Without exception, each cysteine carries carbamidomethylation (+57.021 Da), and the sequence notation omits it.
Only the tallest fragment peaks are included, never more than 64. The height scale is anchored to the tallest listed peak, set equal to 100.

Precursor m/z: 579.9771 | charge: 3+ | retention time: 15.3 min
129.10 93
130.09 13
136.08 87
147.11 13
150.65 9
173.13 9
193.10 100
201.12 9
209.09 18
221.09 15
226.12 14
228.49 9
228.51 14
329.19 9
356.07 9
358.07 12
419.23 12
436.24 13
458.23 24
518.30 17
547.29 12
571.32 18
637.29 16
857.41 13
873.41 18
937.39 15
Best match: TRAELKGDSYVVTGNK (prob. 90%)
Modified residues: none; Monoisotopic mass: 1736.9057 Da; Mass error: +2.2 ppm; Explained intensity: 50%; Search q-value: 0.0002
Fragment annotation:
- 129.10: y(1)-H2O
- 130.09: y(1)-NH3
- 136.08: imm(Y)
- 147.11: y(1)
- 329.19: b(3)
- 419.23: y(4)
- 436.24: b(8)^2
- 458.23: b(4)
- 518.30: y(5)
- 571.32: b(5)

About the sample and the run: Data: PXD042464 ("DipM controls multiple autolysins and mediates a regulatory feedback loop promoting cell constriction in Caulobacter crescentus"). The origin of the sample is Caulobacter vibrioides. Sample conditions: strain: NA1000 derivative; material: cells; extract: anti-FLAG co-immunoprecipitation after formaldehyde crosslinking. Protease for the digest: trypsin. MS/MS on Q Exactive Plus, fragmentation by HCD.